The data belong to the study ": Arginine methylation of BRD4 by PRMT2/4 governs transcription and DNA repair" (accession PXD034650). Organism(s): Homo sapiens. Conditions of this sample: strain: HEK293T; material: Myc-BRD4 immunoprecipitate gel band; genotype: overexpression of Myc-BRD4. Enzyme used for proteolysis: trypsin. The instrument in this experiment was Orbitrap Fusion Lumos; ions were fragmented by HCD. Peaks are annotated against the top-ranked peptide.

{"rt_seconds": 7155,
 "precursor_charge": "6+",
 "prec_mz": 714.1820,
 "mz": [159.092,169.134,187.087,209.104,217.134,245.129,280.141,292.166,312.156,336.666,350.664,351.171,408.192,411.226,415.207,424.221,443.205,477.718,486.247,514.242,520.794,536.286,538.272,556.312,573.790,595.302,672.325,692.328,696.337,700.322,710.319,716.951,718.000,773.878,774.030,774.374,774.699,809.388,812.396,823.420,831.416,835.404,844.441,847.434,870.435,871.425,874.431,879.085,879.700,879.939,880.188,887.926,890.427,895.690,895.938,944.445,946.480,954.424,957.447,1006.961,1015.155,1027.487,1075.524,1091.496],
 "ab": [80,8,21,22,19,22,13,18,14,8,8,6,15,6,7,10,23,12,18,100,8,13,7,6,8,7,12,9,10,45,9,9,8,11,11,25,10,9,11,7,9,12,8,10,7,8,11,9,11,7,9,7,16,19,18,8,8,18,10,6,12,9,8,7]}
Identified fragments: 954.42 (y(8)), 477.72 (y(8)²⁺), 1091.50 (y(9) +H), 774.70 (y(19)³⁺), 812.40 (y(20)³⁺ +L), 879.09 (y(22)³⁺ +EA), 209.10 (b(2) +HA), 280.14 (b(3) +A), 443.21 (b(4) +Y), 514.24 (b(5) +A), 700.32 (b(6) +W), 350.66 (b(6)²⁺), 944.45 (b(8) +PF), 773.88 (b(13)²⁺), 823.42 (b(14)²⁺ +V), 887.93 (b(15)²⁺ +E), 415.21 (a(4)), 486.25 (a(5)), 672.33 (a(6)), 217.13 (internal PF-CO), 245.13 (internal PF), 292.17 (internal YK), 312.16 (internal PVD), 408.19 (internal PFY), 411.23 (internal PVDV), 536.29 (internal PFYK), 159.09 (Imm-W)
Peptide: HAAYAWPFYKPVDVEALGLH(+15.99)DYC(+57.02)DIIKHPM(+31.99)DMSTIK
Reliability: 20%
Alternative assignments: HAAYAWPFYKPVDVEALGLHDYC(+57.02)DIIKHPM(+31.99)DM(+15.99)STIK - 10%
Observed mass: 4279.048 Da